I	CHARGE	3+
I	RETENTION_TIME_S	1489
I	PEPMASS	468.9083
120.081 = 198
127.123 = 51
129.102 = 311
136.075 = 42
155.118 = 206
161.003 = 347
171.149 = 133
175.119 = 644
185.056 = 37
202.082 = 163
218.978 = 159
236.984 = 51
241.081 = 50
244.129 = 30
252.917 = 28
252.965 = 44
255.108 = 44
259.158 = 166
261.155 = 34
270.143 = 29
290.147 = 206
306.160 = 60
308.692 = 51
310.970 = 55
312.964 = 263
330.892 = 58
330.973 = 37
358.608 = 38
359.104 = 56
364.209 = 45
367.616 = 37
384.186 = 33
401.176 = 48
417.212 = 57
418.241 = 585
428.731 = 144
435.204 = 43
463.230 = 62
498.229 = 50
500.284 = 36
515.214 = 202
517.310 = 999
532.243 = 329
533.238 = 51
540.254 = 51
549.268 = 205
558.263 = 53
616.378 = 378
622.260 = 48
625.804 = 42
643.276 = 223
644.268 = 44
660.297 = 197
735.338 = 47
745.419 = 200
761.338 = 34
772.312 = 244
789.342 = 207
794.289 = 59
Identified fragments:
y1 +R	175.12
y2 +D	290.15
y3 +K	418.24
y4 +V	517.31
y4(2+)	259.16
y5 +V	616.38
y5(2+)	308.69
y6 +E	745.42
y10(2+)	625.80
b1 +(+26)-K	155.12
b3 +FD	417.21
b4 +D	532.24
b5 +Q	660.30
b6 +E	789.34
y4-17	500.28
y6-18(2+)	364.21
y7-17(2+)	428.73
b4-17	515.21
b5-17	643.28
b6-17	772.31
a1	127.12
p-17(3+)	463.23
internal KD	244.13
Imm-F	120.08
Proposed peptide: (+26)-KFDDQEVVKDR
Assignment confidence: 90%
Next best: none close
Bond coverage: 9 of 10
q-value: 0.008
Protein: Endoplasmic reticulum chaperone BIP (PF3D7_0917900, Q8I2X4)
Residues: 101-111
Precursor neutral mass: 1403.703 Da
Order not fixed by the main ion series: F2-D3

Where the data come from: Species: Plasmodium falciparum 3D7. The study characterises PTP7 (PF3D7_0301700), an exported Plasmodium falciparum protein at the Maurer's clefts involved in trafficking the virulence protein EMP1 to the red blood cell surface. GFP-tagged PTP7 was immunoprecipitated from infected red blood cell lysates with GFP-Trap and co-purifying proteins were identified by LC-MS/MS. The sample: material: infected red blood cells, mid-trophozoite stage; genotype: PTP7-GFP endogenous tag; treatment: GFP-Trap pull-down of PTP7-GFP; time: mid-trophozoite stage; medium: RPMI 1640 with human serum and AlbuMAX II, human red blood cells; extract: co-immunoprecipitation eluate (GFP-Trap). Protease for the digest: trypsin. Tandem mass spectra were obtained on Q Exactive HF.